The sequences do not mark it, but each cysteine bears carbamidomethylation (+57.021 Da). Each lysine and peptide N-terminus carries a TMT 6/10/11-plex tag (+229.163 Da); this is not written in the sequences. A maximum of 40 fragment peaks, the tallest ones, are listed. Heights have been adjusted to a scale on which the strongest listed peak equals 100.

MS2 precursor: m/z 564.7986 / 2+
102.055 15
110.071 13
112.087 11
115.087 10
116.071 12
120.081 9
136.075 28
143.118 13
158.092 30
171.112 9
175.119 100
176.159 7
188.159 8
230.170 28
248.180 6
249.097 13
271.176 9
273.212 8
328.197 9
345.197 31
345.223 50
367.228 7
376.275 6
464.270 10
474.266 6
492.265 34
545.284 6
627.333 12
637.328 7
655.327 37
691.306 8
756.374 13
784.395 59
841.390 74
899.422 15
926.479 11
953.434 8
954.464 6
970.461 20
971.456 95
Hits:
* DFYEGIR (almost certain)
Formula: C49[13C]4H78N11[15N]O15; Theoretical neutral mass: 1127.5814 Da; Matched intensity: 68%; Protein match: 3-hydroxyisobutyryl-CoA hydrolase, mitochondrial (NEMVEDRAFT_v1g158887, A7RHZ5); Residues: 339-345; Species: Nematostella vectensis; Observed mass: 1127.583 Da; Residues whose order the peaks leave open: none
Annotated peaks:
* 102.055 = immonium E
* 112.087 = immonium R-NH3
* 120.081 = immonium F
* 136.075 = immonium Y
* 143.118 = int(GI-CO)
* 158.092 = y1-NH3
* 171.112 = int(GI)
* 175.119 = y1
* 230.170 = intact tag
* 271.176 = y2-NH3
* 328.197 = y3-NH3
* 345.197 = b1
* 345.223 = y3
* 464.270 = a2
* 474.266 = y4
* 492.265 = b2
* 627.333 = a3
* 637.328 = y5
* 655.327 = b3
* 784.395 = y6
* 841.390 = b5

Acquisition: Organism of origin: Nematostella vectensis. The protease here was trypsin. The data come from Q Exactive.